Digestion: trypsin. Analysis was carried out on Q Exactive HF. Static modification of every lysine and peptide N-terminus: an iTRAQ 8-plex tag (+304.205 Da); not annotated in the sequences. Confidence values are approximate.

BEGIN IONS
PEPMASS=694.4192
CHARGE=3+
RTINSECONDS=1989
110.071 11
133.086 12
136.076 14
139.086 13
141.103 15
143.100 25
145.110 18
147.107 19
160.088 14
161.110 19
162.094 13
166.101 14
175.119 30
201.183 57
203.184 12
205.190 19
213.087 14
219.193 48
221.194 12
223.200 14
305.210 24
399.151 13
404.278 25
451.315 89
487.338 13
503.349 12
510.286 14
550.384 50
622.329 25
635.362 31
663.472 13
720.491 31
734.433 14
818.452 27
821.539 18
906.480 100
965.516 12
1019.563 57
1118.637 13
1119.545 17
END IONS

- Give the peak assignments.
  y1 451.32
y2 550.38
y3 663.47
y4 720.49
y5 821.54
b4 635.36
b5 734.43
b7 906.48
b8 1019.56
b9 1118.64
cleaved tag 305.21

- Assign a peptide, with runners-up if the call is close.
  - TTGAVGN[+0.9840]IVAATGLVK	98%